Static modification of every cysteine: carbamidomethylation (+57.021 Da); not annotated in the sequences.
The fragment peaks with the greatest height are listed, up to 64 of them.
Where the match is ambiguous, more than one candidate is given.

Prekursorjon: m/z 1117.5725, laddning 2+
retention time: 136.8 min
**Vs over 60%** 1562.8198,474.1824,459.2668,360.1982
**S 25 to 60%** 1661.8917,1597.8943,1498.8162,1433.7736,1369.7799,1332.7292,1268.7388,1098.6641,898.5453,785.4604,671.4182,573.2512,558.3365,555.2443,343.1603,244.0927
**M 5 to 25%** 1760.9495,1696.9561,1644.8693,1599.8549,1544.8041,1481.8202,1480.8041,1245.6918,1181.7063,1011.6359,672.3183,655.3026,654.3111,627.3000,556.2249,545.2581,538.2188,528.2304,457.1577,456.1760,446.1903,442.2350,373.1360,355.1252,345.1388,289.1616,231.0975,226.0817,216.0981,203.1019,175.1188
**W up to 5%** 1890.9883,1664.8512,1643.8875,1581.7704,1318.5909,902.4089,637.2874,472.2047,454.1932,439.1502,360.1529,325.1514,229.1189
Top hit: TENEVVETSM(ox)SLLNLVVANR
Estimated confidence: 99%
Formula: C93H160N26O35S
Theoretical neutral mass: 2233.1260 Da
Error: +2.0 ppm
Explained intensity: 92%
Bonds covered: 18 of 19
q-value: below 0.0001
Neutral mass: 2233.130 Da
Fragment ions:
175.1188,y1+
203.1019,a2+
216.0981,internal EN-CO
226.0817,internal EN-H2O
229.1189,internal EV
231.0975,b2+
244.0927,internal EN
289.1616,y2+
325.1514,internal NEV-H2O
343.1603,internal NEV
345.1388,b3+
355.1252,internal ENE-H2O
360.1982,y3+
373.1360,internal ENE
446.1903,a4+
456.1760,b4-H2O+
457.1577,b4-NH3+
459.2668,y4+
472.2047,internal ENEV
474.1824,b4+
545.2581,a5+
555.2443,b5-H2O+
556.2249,b5-NH3+
558.3365,y5+
573.2512,b5+
654.3111,b6-H2O+
671.4182,y6+
672.3183,b6+
785.4604,y7+
898.5453,y8+
902.4089,b8+
1011.6359,y9+
1098.6641,y10+
1181.7063,y11-CH4SO+
1245.6918,y11+
1268.7388,y12-CH4SO+
1318.5909,b12-H2O+
1332.7292,y12+
1369.7799,y13-CH4SO+
1433.7736,y13+
1498.8162,y14-CH4SO+
1544.8041,y14-H2O+
1562.8198,y14+
1597.8943,y15-CH4SO+
1643.8875,y15-H2O+
1644.8693,y15-NH3+
1661.8917,y15+
1696.9561,y16-CH4SO+
1760.9495,y16+

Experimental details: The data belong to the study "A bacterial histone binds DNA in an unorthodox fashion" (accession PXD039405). Experimental condition: organism: Bdellovibrio bacteriovorus; material: cells; extract: whole cell extract; method: Q Exactive, HCD, 120 min gradient. Cleavage enzyme: trypsin. The fragments were produced by HCD.